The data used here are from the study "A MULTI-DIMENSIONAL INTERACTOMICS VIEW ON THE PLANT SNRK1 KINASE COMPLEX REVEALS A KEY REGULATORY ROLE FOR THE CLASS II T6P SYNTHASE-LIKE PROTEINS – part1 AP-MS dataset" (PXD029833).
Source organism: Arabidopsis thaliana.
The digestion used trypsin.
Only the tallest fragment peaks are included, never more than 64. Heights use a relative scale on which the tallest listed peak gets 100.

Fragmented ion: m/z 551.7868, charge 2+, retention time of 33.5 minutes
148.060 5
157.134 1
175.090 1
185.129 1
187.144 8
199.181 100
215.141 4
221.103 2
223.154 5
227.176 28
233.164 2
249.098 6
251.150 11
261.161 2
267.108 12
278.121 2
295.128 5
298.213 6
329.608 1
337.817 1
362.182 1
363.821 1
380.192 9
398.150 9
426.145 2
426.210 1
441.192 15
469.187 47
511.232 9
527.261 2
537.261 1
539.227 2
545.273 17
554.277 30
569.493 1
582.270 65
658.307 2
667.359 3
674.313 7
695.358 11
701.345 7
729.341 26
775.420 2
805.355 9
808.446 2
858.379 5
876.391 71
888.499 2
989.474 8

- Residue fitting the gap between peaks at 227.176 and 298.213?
  Observed difference: 71.037. Matching residue: alanine (A). Residue mass: 71.037.

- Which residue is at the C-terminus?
  Glutamate (E)

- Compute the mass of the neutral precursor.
  First m/z − 1.00728, then × 2: 1101.559 Da.

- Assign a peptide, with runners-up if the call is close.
  LIAMEHLFE
Confidence in the match: firm, 99%

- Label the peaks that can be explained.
    148.060 y1
  157.134 internal IA-CO
  185.129 internal IA
  199.181 a2
  223.154 internal HL-CO
  227.176 b2
  233.164 internal LF-CO
  249.098 internal EH-H2O
  251.150 internal HL
  261.161 internal LF
  267.108 internal EH
  295.128 y2
  298.213 b3
  362.182 internal EHL-H2O
  380.192 internal EHL
  398.150 internal MEH
  469.187 internal AMEH
  511.232 internal MEHL
  527.261 y4-H2O
  545.273 y4
  667.359 a6
  674.313 y5
  695.358 b6
  805.355 y6
  808.446 b7
  858.379 y7-H2O
  876.391 y7
  989.474 y8

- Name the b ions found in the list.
  b2, b3, b6 and b7.

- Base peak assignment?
  m/z 199.181 is due to a2, that is, the first 2 residues (LI), charge 1+, minus CO.

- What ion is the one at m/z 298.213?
  m/z 298.213 is identified as b3, representing the first 3 residues (LIA), charge 1+.